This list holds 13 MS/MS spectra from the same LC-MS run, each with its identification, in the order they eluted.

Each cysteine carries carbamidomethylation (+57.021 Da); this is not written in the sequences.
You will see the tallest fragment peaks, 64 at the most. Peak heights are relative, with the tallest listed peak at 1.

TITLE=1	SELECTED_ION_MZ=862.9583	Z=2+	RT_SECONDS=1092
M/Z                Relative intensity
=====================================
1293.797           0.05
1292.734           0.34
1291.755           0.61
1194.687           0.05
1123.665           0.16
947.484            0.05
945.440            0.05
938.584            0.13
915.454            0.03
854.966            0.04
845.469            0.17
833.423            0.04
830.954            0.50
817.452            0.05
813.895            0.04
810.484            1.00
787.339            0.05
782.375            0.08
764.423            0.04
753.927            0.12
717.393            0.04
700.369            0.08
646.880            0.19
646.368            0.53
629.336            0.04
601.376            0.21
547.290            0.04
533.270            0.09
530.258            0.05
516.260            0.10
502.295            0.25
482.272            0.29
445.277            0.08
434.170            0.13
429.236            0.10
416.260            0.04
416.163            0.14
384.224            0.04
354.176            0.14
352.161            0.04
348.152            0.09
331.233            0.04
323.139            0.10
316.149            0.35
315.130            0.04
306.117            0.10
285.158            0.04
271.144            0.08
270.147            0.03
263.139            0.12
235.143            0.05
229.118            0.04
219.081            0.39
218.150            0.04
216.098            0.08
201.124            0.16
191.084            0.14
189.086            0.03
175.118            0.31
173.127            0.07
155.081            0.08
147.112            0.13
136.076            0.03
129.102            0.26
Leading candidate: M(+15.99)ASQPAGGAKPPTVQIR 0.99
Fragment matches: {"155.081": "b2-CH4SO+", "173.127": "int(TV-CO)", "175.118": "y1+", "191.084": "a2+", "201.124": "int(TV)", "216.098": "int(SQ)", "219.081": "b2+", "306.117": "b3+", "354.176": "int(QPAG)", "416.163": "b4-H2O+", "416.260": "y3+", "434.170": "b4+", "482.272": "int(PAGGAK)", "646.368": "y13++", "753.927": "y15++", "787.339": "b9+", "810.484": "y7+", "938.584": "y8+", "1123.665": "y11+", "1194.687": "y12+", "1291.755": "y13+"}

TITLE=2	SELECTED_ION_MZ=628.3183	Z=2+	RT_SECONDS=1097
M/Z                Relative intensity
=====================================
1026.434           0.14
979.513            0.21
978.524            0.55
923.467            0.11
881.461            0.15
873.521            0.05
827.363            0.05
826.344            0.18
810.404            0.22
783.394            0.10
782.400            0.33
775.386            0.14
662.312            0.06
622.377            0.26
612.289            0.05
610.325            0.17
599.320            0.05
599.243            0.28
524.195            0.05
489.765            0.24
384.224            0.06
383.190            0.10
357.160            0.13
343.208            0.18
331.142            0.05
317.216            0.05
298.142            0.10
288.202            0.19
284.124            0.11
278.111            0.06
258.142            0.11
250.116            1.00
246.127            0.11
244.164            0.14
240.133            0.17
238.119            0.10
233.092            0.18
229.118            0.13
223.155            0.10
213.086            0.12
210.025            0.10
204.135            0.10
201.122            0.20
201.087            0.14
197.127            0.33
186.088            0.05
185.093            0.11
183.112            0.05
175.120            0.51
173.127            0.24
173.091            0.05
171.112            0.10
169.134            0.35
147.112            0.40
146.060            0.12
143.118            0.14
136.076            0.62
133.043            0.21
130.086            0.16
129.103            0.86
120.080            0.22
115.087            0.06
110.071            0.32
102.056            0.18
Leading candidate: NYPVCPAHLGK 0.99
Fragment matches: {"110.071": "H immonium", "129.103": "y1-H2O+", "130.086": "y1-NH3+", "133.043": "C(cam) immonium", "136.076": "Y immonium", "147.112": "y1+", "204.135": "y2+", "250.116": "a2+", "278.111": "b2+", "317.216": "y3+", "357.160": "b3-H2O+", "383.190": "y7-NH3++", "489.765": "y9++", "622.377": "y6+", "662.312": "int(PVCPAH)", "782.400": "y7+", "881.461": "y8+", "978.524": "y9+"}

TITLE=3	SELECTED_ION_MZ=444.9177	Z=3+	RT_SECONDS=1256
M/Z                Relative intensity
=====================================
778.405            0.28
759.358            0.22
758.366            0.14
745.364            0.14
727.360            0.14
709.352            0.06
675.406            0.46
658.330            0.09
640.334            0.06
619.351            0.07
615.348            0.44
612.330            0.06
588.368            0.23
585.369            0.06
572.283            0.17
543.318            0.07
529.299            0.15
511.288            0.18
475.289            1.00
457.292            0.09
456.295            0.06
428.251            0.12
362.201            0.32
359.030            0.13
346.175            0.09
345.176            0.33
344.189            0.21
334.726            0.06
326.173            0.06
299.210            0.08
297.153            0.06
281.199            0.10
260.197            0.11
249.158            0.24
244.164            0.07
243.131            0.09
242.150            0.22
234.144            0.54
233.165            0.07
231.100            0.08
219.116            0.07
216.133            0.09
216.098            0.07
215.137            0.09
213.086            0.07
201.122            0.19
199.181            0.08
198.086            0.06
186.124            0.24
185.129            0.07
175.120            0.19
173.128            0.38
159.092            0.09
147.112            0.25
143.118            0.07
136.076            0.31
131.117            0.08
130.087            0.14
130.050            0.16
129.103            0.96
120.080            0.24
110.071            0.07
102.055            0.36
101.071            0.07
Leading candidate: GKLETESLLQSK 0.99
Fragment matches: {"101.071": "Q immonium", "102.055": "E immonium", "129.103": "y1-H2O+", "130.087": "y1-NH3+", "147.112": "y1+", "173.128": "int(SL-CO)", "186.124": "b2+", "198.086": "int(QS-H2O)", "201.122": "int(SL)", "213.086": "int(ET-H2O)", "216.098": "int(QS)", "216.133": "y2-H2O+", "231.100": "int(ET)", "234.144": "y2+", "242.150": "int(LQ)", "281.199": "b3-H2O+", "299.210": "b3+", "344.189": "y3-H2O+", "345.176": "y3-NH3+", "362.201": "y3+", "428.251": "b4+", "475.289": "y4+", "511.288": "b5-H2O+", "529.299": "b5+", "588.368": "y5+", "640.334": "b6-H2O+", "658.330": "b6+", "675.406": "y6+", "727.360": "b7-H2O+", "745.364": "b7+"}

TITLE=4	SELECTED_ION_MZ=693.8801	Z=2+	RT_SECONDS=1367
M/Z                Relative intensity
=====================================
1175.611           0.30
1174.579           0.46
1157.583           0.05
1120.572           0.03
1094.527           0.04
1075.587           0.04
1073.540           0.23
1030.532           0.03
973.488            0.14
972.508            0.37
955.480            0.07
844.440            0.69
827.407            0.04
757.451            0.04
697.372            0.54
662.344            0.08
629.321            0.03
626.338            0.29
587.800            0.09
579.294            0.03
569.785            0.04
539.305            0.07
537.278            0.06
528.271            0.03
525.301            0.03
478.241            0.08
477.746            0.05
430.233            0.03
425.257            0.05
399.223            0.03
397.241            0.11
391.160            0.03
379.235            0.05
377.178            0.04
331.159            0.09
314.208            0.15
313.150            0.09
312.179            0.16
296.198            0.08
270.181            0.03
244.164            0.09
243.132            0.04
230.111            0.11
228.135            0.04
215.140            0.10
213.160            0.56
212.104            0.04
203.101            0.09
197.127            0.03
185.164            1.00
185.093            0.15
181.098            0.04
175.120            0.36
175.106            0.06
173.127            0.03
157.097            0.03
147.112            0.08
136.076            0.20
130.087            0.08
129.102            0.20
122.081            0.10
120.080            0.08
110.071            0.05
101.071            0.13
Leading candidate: VITTQFASNIHR 0.99
Fragment matches: {"101.071": "Q immonium", "110.071": "H immonium", "120.080": "F immonium", "175.106": "int(TT-CO)", "175.120": "y1+", "185.093": "int(TT-H2O)", "185.164": "a2+", "197.127": "int(IT-H2O)", "203.101": "int(TT)", "212.104": "int(TQ-H2O)", "213.160": "b2+", "215.140": "int(IT)", "228.135": "int(NI)", "230.111": "int(TQ)", "296.198": "b3-H2O+", "312.179": "y2+", "313.150": "int(TTQ-H2O)", "314.208": "b3+", "331.159": "int(TTQ)", "397.241": "b4-H2O+", "425.257": "y3+", "477.746": "y8-H2O++", "478.241": "y8-NH3++", "525.301": "b5-H2O+", "528.271": "y9-H2O++", "537.278": "y9++", "539.305": "y4+", "579.294": "y10-NH3++", "587.800": "y10++", "626.338": "y5+", "697.372": "y6+", "827.407": "y7-NH3+", "844.440": "y7+", "955.480": "y8-NH3+", "972.508": "y8+", "1073.540": "y9+", "1075.587": "b10+", "1157.583": "y10-NH3+", "1174.579": "y10+"}

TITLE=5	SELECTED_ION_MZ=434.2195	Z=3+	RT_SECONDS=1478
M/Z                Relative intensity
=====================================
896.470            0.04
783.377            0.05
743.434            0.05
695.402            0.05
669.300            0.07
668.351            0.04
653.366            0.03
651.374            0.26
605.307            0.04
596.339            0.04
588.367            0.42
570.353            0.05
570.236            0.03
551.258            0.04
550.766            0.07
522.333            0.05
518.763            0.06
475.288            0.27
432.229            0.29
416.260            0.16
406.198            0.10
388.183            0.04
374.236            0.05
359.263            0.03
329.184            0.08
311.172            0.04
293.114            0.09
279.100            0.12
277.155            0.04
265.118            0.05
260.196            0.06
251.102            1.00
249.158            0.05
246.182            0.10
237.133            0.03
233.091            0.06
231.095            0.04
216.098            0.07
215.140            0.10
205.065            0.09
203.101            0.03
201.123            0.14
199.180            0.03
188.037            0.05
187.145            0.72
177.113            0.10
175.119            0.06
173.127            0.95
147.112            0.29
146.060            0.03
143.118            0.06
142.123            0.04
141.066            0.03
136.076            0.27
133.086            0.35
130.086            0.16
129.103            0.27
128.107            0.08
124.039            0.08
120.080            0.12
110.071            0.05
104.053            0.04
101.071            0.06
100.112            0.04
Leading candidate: SIGM(+15.99)IDHVPGMK 0.99
Fragment matches: {"104.053": "M immonium", "110.071": "H immonium", "129.103": "y1-H2O+", "130.086": "y1-NH3+", "147.112": "y1+", "173.127": "a2+", "201.123": "b2+", "432.229": "y4+", "518.763": "y10-CH4SO++", "550.766": "y10++", "668.351": "y6+", "783.377": "y7+", "896.470": "y8+"}

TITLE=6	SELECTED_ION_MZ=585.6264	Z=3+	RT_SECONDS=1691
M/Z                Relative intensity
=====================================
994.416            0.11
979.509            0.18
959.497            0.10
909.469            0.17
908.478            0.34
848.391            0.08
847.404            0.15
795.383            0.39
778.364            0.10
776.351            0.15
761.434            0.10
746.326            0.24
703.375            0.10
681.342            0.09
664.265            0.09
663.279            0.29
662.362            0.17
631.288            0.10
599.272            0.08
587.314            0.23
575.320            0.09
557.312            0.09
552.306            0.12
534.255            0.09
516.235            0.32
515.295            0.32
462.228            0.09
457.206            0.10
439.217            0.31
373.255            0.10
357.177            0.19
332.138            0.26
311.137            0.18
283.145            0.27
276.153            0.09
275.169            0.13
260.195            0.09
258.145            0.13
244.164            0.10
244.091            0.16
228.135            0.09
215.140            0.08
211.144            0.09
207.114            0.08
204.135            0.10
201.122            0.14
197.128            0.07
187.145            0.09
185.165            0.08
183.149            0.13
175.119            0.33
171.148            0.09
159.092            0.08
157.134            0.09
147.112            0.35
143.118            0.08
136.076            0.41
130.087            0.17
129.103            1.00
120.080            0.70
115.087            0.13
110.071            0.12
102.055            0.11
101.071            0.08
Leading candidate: KAGDVCFSEVFPDRK 0.90
Fragment matches: {"102.055": "E immonium", "120.080": "b3-H2O++", "129.103": "y1-H2O+", "130.087": "y1-NH3+", "147.112": "y1+", "244.091": "int(AGD)", "258.145": "y4++", "515.295": "y4+", "631.288": "b6+", "662.362": "y5+", "761.434": "y6+", "778.364": "b7+", "959.497": "y8-H2O+", "994.416": "b9+"}

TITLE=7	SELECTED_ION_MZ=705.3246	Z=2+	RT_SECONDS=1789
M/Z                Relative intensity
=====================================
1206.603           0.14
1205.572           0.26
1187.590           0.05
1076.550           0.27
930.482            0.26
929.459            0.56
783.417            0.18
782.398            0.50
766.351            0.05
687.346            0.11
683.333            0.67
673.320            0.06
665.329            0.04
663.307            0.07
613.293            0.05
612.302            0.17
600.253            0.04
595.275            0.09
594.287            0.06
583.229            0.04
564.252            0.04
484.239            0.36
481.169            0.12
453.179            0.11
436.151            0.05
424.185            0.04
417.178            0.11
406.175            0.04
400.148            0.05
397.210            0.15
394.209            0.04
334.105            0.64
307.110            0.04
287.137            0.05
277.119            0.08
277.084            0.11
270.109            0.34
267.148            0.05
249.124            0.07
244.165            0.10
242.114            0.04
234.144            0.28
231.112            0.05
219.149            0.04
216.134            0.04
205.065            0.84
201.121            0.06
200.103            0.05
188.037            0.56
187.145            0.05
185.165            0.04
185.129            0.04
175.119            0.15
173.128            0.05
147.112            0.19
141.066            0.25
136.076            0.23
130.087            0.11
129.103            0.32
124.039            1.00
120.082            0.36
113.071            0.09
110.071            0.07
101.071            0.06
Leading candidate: GM(+15.99)EFFVAQSYSK 0.99
Fragment matches: {"101.071": "Q immonium", "120.082": "F immonium", "129.103": "y1-H2O+", "130.087": "y1-NH3+", "136.076": "Y immonium", "141.066": "b2-CH4SO+", "147.112": "y1+", "200.103": "int(AQ)", "205.065": "b2+", "216.134": "y2-H2O+", "234.144": "y2+", "249.124": "int(EF-CO)", "270.109": "b3-CH4SO+", "277.084": "int(M(+15.99)E)", "277.119": "int(EF)", "334.105": "b3+", "394.209": "int(FFV)", "397.210": "y3+", "406.175": "int(EFF-H2O)", "417.178": "b4-CH4SO+", "424.185": "int(EFF)", "453.179": "a4+", "481.169": "b4+", "484.239": "y4+", "594.287": "y5-H2O+", "595.275": "y5-NH3+", "612.302": "y5+", "663.307": "b6-CH4SO+", "665.329": "y6-H2O+", "673.320": "precursor-CH4SO++", "683.333": "y6+", "782.398": "y7+", "929.459": "y8+", "1076.550": "y9+", "1187.590": "y10-H2O+", "1205.572": "y10+"}

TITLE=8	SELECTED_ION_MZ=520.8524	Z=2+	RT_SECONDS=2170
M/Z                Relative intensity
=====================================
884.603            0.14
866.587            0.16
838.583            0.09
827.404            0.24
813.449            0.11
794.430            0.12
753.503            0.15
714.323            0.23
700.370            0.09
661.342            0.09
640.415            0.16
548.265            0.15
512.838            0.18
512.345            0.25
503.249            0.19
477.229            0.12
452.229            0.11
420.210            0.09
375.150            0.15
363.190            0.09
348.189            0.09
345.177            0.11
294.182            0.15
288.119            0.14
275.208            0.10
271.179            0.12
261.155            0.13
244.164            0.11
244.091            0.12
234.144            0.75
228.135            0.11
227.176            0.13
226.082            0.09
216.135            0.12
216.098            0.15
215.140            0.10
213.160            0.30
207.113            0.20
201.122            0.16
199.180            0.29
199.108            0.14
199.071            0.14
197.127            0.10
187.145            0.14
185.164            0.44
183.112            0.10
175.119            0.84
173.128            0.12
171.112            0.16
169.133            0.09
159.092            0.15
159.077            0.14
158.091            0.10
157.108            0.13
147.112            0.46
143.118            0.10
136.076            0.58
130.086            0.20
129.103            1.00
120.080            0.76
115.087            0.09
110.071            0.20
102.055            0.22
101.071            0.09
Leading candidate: RTLGLVLLR 0.90
Fragment matches: {"157.108": "y1-H2O+", "158.091": "y1-NH3+", "175.119": "y1+", "271.179": "b5++", "512.345": "precursor-NH3++", "640.415": "b6+", "753.503": "b7+", "866.587": "b8+", "884.603": "y8+"}

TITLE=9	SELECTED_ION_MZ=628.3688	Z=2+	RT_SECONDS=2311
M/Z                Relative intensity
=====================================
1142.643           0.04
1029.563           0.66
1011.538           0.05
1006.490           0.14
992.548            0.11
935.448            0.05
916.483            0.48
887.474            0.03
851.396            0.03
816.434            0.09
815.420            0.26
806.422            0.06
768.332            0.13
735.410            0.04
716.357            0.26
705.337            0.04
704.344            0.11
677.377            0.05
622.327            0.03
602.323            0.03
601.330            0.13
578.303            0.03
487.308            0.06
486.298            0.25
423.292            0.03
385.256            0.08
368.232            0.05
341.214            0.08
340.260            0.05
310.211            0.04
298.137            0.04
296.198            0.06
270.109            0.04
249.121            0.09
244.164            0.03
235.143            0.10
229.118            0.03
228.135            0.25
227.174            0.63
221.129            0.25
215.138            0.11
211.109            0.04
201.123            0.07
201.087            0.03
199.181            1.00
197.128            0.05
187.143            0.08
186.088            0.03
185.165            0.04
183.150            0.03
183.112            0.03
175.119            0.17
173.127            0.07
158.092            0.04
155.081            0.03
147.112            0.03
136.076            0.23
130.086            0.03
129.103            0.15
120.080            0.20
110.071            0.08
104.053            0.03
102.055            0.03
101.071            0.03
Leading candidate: IILTVDDTPIR 0.99
Fragment matches: {"158.092": "y1-NH3+", "173.127": "int(TV-CO)", "175.119": "y1+", "183.112": "int(TV-H2O)", "187.143": "int(LT-CO)", "197.128": "int(LT-H2O)", "199.181": "a2+", "201.123": "int(TV)", "215.138": "int(LT)", "227.174": "b2+", "340.260": "b3+", "368.232": "y3-NH3+", "385.256": "y3+", "423.292": "b4-H2O+", "486.298": "y4+", "601.330": "y5+", "716.357": "y6+", "815.420": "y7+", "916.483": "y8+", "1011.538": "y9-H2O+", "1029.563": "y9+", "1142.643": "y10+"}

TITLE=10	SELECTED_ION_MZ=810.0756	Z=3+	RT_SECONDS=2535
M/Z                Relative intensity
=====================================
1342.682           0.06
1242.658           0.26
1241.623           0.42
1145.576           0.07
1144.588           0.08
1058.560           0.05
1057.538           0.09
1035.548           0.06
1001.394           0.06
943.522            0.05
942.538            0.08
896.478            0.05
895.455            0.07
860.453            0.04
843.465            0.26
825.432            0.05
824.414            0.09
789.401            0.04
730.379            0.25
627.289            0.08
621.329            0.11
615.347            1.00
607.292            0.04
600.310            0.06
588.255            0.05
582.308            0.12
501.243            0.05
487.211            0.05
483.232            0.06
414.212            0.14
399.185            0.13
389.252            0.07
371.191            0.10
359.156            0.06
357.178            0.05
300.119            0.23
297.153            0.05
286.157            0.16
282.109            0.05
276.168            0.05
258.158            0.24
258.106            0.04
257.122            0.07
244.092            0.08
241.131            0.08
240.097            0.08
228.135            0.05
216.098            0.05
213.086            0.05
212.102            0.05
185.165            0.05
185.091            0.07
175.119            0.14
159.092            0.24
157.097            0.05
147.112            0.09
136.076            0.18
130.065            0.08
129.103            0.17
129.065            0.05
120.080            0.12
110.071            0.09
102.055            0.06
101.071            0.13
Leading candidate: WVQSVTEQQTPSDVLDPELTR 0.99
Fragment matches: {"101.071": "Q immonium", "102.055": "E immonium", "157.097": "int(PS-CO)", "159.092": "W immonium", "175.119": "y1+", "185.091": "int(PS)", "213.086": "int(DP)", "216.098": "int(QS)", "228.135": "int(VQ)", "258.158": "a2+", "276.168": "y2+", "282.109": "int(PSD-H2O)", "286.157": "b2+", "300.119": "int(PSD)", "357.178": "y6-NH3++", "359.156": "int(TEQ)", "389.252": "y3+", "414.212": "b3+", "483.232": "b4-H2O+", "501.243": "b4+", "582.308": "b5-H2O+", "600.310": "b5+", "615.347": "y5+", "621.329": "y11++", "730.379": "y6+", "825.432": "y7-H2O+", "843.465": "y7+", "942.538": "y8+", "1057.538": "y9+", "1144.588": "y10+", "1241.623": "y11+", "1342.682": "y12+"}

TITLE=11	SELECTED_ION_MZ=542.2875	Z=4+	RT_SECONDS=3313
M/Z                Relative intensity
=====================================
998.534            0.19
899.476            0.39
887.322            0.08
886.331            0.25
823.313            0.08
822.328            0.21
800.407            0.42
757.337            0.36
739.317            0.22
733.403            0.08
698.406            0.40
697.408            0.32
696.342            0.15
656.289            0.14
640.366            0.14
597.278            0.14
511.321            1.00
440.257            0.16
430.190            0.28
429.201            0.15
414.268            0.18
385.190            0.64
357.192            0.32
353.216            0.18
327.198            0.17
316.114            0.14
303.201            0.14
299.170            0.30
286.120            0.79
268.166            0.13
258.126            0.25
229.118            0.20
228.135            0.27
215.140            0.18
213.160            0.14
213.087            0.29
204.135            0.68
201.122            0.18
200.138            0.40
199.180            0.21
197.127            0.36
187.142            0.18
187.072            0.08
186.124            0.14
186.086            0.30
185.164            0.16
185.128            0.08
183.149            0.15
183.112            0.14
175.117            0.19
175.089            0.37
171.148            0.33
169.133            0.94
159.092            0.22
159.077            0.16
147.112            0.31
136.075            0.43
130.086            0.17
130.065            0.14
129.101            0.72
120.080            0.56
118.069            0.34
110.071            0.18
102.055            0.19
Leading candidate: DAKDPETLANLVVCSLHVGK 0.99
Fragment matches: {"102.055": "E immonium", "110.071": "H immonium", "129.101": "y1-H2O+", "130.086": "y1-NH3+", "147.112": "y1+", "159.077": "a2+", "186.124": "y2-H2O+", "187.072": "b2+", "204.135": "y2+", "299.170": "int(LAN)", "303.201": "y3+", "430.190": "b4+", "440.257": "y4+", "640.366": "y6+", "656.289": "b6+", "739.317": "b7-H2O+", "757.337": "b7+", "800.407": "y7+", "899.476": "y8+", "998.534": "y9+"}

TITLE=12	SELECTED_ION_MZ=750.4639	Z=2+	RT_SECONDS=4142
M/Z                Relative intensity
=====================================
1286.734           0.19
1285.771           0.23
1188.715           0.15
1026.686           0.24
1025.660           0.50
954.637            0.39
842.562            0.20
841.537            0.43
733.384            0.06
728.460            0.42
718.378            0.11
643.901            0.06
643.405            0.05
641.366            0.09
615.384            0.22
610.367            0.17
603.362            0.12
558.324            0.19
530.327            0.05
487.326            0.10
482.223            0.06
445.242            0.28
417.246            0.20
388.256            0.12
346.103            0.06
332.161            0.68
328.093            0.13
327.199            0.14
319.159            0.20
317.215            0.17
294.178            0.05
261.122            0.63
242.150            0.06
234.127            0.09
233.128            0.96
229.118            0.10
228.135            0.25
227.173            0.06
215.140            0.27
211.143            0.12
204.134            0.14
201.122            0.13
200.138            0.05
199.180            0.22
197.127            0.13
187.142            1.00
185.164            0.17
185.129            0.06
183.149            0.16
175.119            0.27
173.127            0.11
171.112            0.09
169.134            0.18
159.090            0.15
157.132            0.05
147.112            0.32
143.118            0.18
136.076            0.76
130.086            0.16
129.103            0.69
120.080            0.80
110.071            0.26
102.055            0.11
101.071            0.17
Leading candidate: TIPYALLLQVAGLK 0.99
Fragment matches: {"101.071": "Q immonium", "129.103": "y1-H2O+", "130.086": "y1-NH3+", "136.076": "Y immonium", "147.112": "y1+", "187.142": "a2+", "197.127": "b2-H2O+", "215.140": "b2+", "228.135": "int(VAG)", "242.150": "int(AGL)", "294.178": "b3-H2O+", "317.215": "y3+", "332.161": "int(PYA)", "388.256": "y4+", "445.242": "int(IPYA)", "487.326": "y5+", "558.324": "int(PYALL)", "615.384": "y6+", "641.366": "b6-H2O+", "643.405": "y12++", "643.901": "y12++ iso1", "728.460": "y7+", "841.537": "y8+", "954.637": "y9+", "1025.660": "y10+", "1188.715": "y11+", "1285.771": "y12+"}

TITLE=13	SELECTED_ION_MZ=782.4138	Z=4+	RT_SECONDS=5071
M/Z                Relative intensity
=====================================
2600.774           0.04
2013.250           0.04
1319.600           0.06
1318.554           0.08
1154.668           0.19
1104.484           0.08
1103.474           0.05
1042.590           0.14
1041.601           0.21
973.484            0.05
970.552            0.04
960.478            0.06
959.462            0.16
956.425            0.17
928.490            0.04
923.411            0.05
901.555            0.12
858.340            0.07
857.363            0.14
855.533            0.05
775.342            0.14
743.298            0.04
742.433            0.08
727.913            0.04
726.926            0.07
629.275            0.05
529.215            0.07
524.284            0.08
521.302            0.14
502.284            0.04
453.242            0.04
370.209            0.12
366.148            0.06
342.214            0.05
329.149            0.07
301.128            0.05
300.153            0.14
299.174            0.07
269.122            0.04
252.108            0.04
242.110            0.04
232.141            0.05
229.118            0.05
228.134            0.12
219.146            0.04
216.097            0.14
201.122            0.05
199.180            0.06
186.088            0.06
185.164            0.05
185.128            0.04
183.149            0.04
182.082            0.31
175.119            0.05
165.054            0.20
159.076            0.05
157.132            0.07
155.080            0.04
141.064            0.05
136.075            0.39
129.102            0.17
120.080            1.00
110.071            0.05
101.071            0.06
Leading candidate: KGKDTIVIDAILGGALATASQFVNNHYFY 0.90
Fragment matches: {"101.071": "Q immonium", "110.071": "H immonium", "120.080": "F immonium", "136.075": "Y immonium", "157.132": "int(AI-CO)", "159.076": "int(AS)", "182.082": "y1+", "185.128": "int(AI)", "186.088": "int(GGA)", "201.122": "int(ID-CO)", "216.097": "int(SQ)", "228.134": "int(LGG)", "229.118": "int(ID)", "252.108": "int(NH)", "299.174": "int(LGGA)", "300.153": "int(IDA)", "301.128": "int(HY)", "329.149": "y2+", "521.302": "b10++", "529.215": "int(NNHY)", "629.275": "y4+", "726.926": "b15++", "742.433": "b7+", "855.533": "b8+", "857.363": "y6+", "956.425": "y7+", "970.552": "b9+", "1041.601": "b10+", "1103.474": "y8+", "1104.484": "y8+ iso1", "1154.668": "b11+"}

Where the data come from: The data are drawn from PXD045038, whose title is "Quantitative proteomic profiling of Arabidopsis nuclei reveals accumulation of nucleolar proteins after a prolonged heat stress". The biological source of the sample is Arabidopsis thaliana. Recorded for this sample: strain: Col-0; material: seedling nuclei; time: 15-day-old seedlings; medium: MS medium with 1% sucrose; extract: nuclear protein extract. The proteins had been digested by trypsin. Instrument: Q Exactive Plus.